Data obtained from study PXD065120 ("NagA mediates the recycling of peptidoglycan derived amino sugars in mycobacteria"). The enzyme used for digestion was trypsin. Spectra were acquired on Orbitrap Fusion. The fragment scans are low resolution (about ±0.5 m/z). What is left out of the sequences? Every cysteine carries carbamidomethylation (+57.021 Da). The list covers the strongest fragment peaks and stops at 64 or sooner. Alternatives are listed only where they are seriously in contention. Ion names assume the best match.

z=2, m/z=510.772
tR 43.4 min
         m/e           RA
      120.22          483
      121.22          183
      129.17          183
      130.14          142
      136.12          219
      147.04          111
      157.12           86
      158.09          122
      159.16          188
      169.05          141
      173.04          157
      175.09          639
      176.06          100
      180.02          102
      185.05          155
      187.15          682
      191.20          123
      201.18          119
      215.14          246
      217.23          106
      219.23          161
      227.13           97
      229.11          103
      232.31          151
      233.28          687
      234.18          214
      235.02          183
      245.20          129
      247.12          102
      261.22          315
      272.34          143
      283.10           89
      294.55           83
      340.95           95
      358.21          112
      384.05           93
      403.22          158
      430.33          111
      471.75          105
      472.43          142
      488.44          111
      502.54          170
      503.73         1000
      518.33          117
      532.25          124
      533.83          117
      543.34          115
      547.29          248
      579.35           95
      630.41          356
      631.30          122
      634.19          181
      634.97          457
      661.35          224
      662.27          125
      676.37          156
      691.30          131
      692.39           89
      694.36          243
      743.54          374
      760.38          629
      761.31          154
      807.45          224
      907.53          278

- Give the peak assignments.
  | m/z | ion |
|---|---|
| 120.22 | immonium F |
| 157.12 | y1-H2O |
| 158.09 | y1-NH3 |
| 175.09 | y1 |
| 233.28 | a2 |
| 261.22 | b2 |
| 403.22 | y3 |
| 532.25 | y4 |
| 661.35 | y5 |
| 662.27 | y5 M+1 |
| 760.38 | y6 |
| 761.31 | y6 M+1 |
| 907.53 | y7 |

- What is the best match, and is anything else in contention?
  IFVEEVER
Posterior probability: 99%
Alternative assignments: n/a

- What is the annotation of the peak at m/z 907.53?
  That peak, m/z 907.53, is y7: the last 7 residues (FVEEVER), charge 1+.

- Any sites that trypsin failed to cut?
  The peptide contains none.